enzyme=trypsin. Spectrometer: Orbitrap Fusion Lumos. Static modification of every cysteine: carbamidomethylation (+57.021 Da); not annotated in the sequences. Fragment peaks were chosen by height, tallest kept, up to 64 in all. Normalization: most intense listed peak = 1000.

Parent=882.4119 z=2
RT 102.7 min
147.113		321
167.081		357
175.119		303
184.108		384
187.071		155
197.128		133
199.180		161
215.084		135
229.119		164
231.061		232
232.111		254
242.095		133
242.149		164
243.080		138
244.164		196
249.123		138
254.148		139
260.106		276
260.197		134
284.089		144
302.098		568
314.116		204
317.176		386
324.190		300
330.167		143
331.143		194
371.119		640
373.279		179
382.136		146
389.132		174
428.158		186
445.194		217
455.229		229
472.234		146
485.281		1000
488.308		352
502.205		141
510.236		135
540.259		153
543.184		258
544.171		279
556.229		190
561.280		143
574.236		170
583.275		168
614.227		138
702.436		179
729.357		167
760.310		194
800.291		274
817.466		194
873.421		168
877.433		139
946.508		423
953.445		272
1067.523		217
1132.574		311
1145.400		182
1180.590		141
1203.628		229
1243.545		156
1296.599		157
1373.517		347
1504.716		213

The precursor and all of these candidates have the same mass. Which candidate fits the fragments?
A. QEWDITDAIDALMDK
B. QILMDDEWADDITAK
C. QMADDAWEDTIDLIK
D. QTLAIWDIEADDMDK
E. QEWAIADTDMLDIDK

Candidate C: QMADDAWEDTIDLIK. How many b and y ions does each candidate match? 1 for A, 2 for B, 11 for C, 1 for D and 1 for E.

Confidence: 99%
Explained peaks: y1 (147.113); y2 (260.197); y3 (373.279); y4 (488.308); y6 (702.436); y7 (817.466); y8 (946.508); y10 (1203.628); y13 (1504.716); b2 (260.106); b3 (331.143); b2-18 (242.095); b2-17 (243.080); b3-17 (314.116); b4-18 (428.158); b5-18 (543.184); b5-17 (544.171); b6-18 (614.227); a2 (232.111); int(ADD) (302.098); int(DTI) (330.167); int(DTID) (445.194)